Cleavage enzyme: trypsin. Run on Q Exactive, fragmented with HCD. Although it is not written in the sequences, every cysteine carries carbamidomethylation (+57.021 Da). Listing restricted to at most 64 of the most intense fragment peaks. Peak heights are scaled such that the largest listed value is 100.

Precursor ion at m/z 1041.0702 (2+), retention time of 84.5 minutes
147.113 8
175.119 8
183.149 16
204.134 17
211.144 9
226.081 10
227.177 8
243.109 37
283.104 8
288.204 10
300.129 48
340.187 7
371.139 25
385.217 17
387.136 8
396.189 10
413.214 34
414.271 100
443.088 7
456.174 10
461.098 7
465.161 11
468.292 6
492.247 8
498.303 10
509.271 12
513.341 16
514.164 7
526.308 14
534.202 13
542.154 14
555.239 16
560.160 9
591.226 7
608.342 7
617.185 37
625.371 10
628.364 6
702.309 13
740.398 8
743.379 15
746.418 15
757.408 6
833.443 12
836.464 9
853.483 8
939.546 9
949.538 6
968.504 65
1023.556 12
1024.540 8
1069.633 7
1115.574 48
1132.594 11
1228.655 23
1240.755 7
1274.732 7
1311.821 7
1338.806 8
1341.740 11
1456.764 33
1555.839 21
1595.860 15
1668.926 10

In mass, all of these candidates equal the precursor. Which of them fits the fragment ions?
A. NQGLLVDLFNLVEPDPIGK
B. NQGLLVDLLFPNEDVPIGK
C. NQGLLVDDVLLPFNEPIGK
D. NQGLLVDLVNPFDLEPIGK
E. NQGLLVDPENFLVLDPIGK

B. Per candidate, the matched b and y ions number 15 for A, 20 for B, 13 for C, 15 for D and 13 for E.

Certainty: 99%
Fragment annotation: y_4 = 414.27, y_9 = 968.50, b_3 = 300.13, y_10 = 1115.57, b_2 = 243.11, b_4 = 413.21, y_13 = 1456.76, y_11 = 1228.66, y_14 = 1555.84, a_4 = 385.22, y_2 = 204.13, int PI-CO = 183.15, int PNEDV = 555.24, y_5 = 513.34, b_5 = 526.31, b_5-NH3 = 509.27, y_12 = 1341.74, int PNED = 456.17, y_15 = 1668.93, b_6 = 625.37, b_2-NH3 = 226.08, b_4-NH3 = 396.19, a_5 = 498.30, b_8-NH3 = 836.46, int PI = 211.14, int LL = 227.18, b_7 = 740.40, b_8 = 853.48, y_1 = 147.11, b_3-NH3 = 283.10, b_6-NH3 = 608.34, y_7 = 757.41, b_9-NH3 = 949.54, y_6 = 628.36